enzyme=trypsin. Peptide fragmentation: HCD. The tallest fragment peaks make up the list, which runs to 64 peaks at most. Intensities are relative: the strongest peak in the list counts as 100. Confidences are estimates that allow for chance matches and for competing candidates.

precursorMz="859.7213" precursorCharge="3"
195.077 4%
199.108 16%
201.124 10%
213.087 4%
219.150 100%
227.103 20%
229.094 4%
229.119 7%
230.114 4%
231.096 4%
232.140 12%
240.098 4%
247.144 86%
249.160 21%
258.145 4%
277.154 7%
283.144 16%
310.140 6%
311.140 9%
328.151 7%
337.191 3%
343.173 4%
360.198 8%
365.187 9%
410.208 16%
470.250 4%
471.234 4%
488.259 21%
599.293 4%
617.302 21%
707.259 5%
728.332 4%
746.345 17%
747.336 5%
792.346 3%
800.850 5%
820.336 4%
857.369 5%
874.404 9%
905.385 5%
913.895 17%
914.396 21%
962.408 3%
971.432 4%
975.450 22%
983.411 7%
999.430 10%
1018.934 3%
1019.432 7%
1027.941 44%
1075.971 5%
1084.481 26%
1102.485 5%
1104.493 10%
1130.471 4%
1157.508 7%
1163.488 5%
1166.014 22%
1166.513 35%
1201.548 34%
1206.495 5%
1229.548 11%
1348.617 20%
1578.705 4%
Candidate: VFYLGGNPETEFPETQEEQQGR and a sodium ion in place of a proton (+21.982 Da), position not fixed by the fragments [good]
Ions assigned: 232.140 [y(2)]; 360.198 [y(3)]; 488.259 [y(4)]; 617.302 [y(5)]; 746.345 [y(6)]; 874.404 [y(7)]; 975.450 [y(8)]; 1104.493 [y(9)]; 1201.548 [y(10)]; 1348.617 [y(11)]; 800.850 [y(13)(2+)]; 913.895 [y(15)(2+)]; 999.430 [y(17)(2+)]; 1027.941 [y(18)(2+)]; 1084.481 [y(19)(2+)]; 1166.014 [y(20)(2+)]; 247.144 [b(2)]; 410.208 [b(3)]; 1229.548 [b(11)]; 343.173 [y(3)-17]; 470.250 [y(4)-18]; 471.234 [y(4)-17]; 599.293 [y(5)-18]; 728.332 [y(6)-18]; 857.369 [y(7)-17]; 905.385 [y(15)-17(2+)]; 962.408 [y(16)-17(2+)]; 1018.934 [y(18)-18(2+)]; 1019.432 [y(18)-17(2+)]; 1075.971 [y(19)-17(2+)]; 1157.508 [y(20)-17(2+)]; 219.150 [a(2)]; 199.108 [PE-28 internal]; 213.087 [ET-18 internal]; 227.103 [PE internal]; 229.094 [GGN internal]; 230.114 [TQ internal]; 231.096 [ET internal]; 249.160 [YL-28 internal]; 277.154 [YL internal]; 283.144 [FY-28 internal]; 310.140 [PET-18 internal]; 311.140 [FY internal]; 328.151 [PET internal]; 914.396 [y(15)(2+)+i]; 1166.513 [y(20)(2+)+i]